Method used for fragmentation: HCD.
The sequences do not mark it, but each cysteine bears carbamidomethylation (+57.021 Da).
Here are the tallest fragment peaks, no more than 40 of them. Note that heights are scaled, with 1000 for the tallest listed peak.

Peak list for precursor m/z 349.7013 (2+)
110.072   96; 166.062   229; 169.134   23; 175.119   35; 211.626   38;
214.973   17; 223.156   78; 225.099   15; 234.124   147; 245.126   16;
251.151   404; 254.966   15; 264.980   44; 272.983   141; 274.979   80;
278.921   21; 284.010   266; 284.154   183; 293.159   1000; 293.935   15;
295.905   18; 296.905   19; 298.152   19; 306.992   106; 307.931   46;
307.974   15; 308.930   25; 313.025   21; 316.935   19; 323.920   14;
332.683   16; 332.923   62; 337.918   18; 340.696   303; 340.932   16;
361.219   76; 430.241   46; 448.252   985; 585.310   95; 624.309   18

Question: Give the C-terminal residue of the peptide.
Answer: R, arginine.

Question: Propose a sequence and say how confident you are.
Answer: IHSVSR
P(correct): 85%
Alternatives: none close

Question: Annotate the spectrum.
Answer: 175.12 [y(1)], 361.22 [y(3)], 448.25 [y(4)], 585.31 [y(5)], 293.16 [y(5)(2+)], 251.15 [b(2)], 245.13 [y(2)-17], 430.24 [y(4)-18], 284.15 [y(5)-18(2+)], 223.16 [a(2)], 340.70 [precursor-18(2+)], 225.10 [HS internal], 110.07 [immonium H]

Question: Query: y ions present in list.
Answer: y1, y3, y4 and y5.